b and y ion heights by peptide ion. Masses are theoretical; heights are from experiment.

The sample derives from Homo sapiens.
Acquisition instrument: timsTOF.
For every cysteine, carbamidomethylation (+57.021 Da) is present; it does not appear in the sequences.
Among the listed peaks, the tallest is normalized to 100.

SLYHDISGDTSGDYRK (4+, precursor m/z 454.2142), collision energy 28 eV
* pk 303.21 70 y2
* pk 363.18 76 y6²⁺
* pk 466.28 74 y3
* pk 499.73 81 y9²⁺
* pk 501.25 26 b4
* pk 543.25 28 y10²⁺
* pk 581.30 23 y4
* pk 616.27 42 b5
* pk 617.27 49 b12²⁺
* pk 638.33 100 y5
* pk 725.36 80 y6
* pk 729.36 37 b6
* pk 816.39 20 b7
* pk 826.41 26 y7
* pk 1085.49 27 y10

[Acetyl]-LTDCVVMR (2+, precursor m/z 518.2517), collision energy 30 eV
* pk 405.23 44 y3
* pk 504.30 23 y4
* pk 664.33 100 y5
* pk 779.35 65 y6
* pk 880.40 34 y7

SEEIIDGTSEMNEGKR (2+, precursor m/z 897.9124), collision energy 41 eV
* pk 217.08 31 b2
* pk 303.21 80 y2
* pk 346.12 58 b3
* pk 459.21 100 b4
* pk 489.28 35 y4
* pk 572.29 64 b5
* pk 603.32 29 y5
* pk 687.32 27 b6
* pk 734.36 34 y6
* pk 744.34 30 b7
* pk 950.44 41 y8
* pk 1108.51 16 y10
* pk 1223.53 28 y11
* pk 1336.62 49 y12

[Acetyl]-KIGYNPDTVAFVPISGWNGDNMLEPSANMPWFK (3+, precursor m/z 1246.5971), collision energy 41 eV
* pk 294.18 99 y2
* pk 480.26 31 y3
* pk 515.76 62 b9²⁺
* pk 577.31 71 y4
* pk 660.33 49 y11²⁺
* pk 674.35 85 b12²⁺
* pk 708.35 40 y5
* pk 779.42 100 b14²⁺
* pk 822.40 43 y6
* pk 851.45 45 b16²⁺
* pk 925.91 68 y16²⁺
* pk 980.47 38 y8
* pk 1001.51 32 b18²⁺
* pk 1047.46 31 y18²⁺
* pk 1077.52 37 y9
* pk 1196.05 28 y21²⁺
* pk 1206.56 68 y10
* pk 1210.07 35 b22²⁺
* pk 1245.58 83 y22²⁺
* pk 1248.63 91 b11
* pk 1319.65 41 y11
* pk 1331.14 65 b24²⁺
* pk 1347.69 48 b12
* pk 1354.64 75 y24²⁺
* pk 1444.75 85 b13
* pk 1454.69 96 y26²⁺
* pk 1515.72 34 b28²⁺
* pk 1560.73 57 y28²⁺
* pk 1581.24 48 b29²⁺

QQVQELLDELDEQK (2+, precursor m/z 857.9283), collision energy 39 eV
* pk 257.12 46 b2
* pk 275.17 44 y2
* pk 356.19 75 b3
* pk 404.21 47 y3
* pk 484.25 37 b4
* pk 519.24 35 y4
* pk 613.29 51 b5
* pk 632.33 42 y5
* pk 726.38 70 b6
* pk 761.37 29 y6
* pk 839.46 34 b7
* pk 876.39 76 y7
* pk 954.49 38 b8
* pk 989.48 100 y8
* pk 1083.53 72 b9
* pk 1102.56 44 y9
* pk 1196.62 57 b10
* pk 1231.61 24 y10
* pk 1359.66 46 y11
* pk 1458.73 38 y12

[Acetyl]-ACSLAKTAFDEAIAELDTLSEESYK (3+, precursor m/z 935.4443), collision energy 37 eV
* pk 310.18 76 y2
* pk 397.21 58 y3
* pk 526.25 44 y4
* pk 654.30 68 b12²⁺
* pk 655.29 75 y5
* pk 657.31 63 y11²⁺
* pk 692.83 19 y12²⁺
* pk 710.84 41 b13²⁺
* pk 742.33 71 y6
* pk 746.36 100 b14²⁺
* pk 749.37 85 y13²⁺
* pk 774.38 40 b7
* pk 810.88 88 b15²⁺
* pk 849.41 54 y15²⁺
* pk 855.41 67 y7
* pk 867.42 66 b16²⁺
* pk 924.94 79 b17²⁺
* pk 956.46 26 y8
* pk 975.46 96 b18²⁺
* pk 1032.00 47 b19²⁺
* pk 1071.48 72 y9
* pk 1140.04 78 b21²⁺
* pk 1184.57 48 y10
* pk 1204.56 63 b22²⁺
* pk 1307.59 53 b12
* pk 1313.61 48 y11
* pk 1329.61 34 b24²⁺
* pk 1384.65 99 y12
* pk 1420.68 42 b13
* pk 1497.73 34 y13

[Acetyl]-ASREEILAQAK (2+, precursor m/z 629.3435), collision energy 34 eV
* pk 357.19 89 b3
* pk 417.25 96 y4
* pk 530.33 77 y5
* pk 615.27 80 b5
* pk 643.41 64 y6
* pk 728.36 69 b6
* pk 841.44 92 b7
* pk 901.50 62 y8
* pk 912.48 100 b8
* pk 1040.54 93 b9
* pk 1111.57 49 b10

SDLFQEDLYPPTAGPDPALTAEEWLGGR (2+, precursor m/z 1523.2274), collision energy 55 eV
* pk 232.14 94 y2
* pk 402.25 65 y4
* pk 588.33 100 y5
* pk 717.37 47 y6
* pk 948.43 39 b8
* pk 1111.49 30 b9
* pk 1208.55 32 b10
* pk 1299.67 79 y12
* pk 1477.68 38 b13
* pk 1534.71 45 b14
* pk 1568.77 35 y15
* pk 1639.81 46 y16

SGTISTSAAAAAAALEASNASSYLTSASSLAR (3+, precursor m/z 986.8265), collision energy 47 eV
* pk 246.16 61 y2
* pk 359.19 36 b4
* pk 446.22 37 b5
* pk 533.30 48 y5
* pk 657.34 46 y13²⁺
* pk 691.37 79 y7
* pk 776.38 26 b9
* pk 792.42 79 y8
* pk 793.39 78 y16²⁺
* pk 847.42 44 b10
* pk 905.51 42 y9
* pk 914.46 62 y18²⁺
* pk 918.45 100 b11
* pk 989.49 22 b12
* pk 1060.53 44 b13
* pk 1068.57 61 y10
* pk 1131.56 59 b14
* pk 1155.60 64 y11
* pk 1242.63 59 y12
* pk 1244.65 56 b15
* pk 1313.67 26 y13
* pk 1427.71 57 y14
* pk 1444.73 29 b17